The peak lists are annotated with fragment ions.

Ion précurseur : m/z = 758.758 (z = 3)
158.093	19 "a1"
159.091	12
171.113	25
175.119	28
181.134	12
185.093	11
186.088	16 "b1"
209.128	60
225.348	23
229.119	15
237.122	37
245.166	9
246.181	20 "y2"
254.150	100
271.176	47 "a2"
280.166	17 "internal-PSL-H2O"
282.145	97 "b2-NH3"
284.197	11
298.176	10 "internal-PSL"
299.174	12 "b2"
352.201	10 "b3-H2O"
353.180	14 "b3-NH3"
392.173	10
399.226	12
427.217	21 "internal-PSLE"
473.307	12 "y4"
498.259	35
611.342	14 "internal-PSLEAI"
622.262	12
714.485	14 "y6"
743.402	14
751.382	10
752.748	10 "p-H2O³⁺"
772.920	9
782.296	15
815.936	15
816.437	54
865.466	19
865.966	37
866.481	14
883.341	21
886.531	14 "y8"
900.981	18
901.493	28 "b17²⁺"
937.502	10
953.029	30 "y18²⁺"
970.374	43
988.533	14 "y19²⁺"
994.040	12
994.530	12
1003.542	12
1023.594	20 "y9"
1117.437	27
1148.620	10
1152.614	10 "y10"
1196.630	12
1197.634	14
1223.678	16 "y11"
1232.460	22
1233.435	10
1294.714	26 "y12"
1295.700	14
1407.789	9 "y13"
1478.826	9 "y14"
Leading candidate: (cam)-QIAPSLEAIAAEHGDKIQVVK [70%]
Neutral mass: 2273.252 Da

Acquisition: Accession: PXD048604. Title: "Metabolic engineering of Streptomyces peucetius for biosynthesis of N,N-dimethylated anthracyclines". Sample species: Streptomyces peucetius subsp. caesius. Digested with trypsin. Setup: Q Exactive HF, HCD.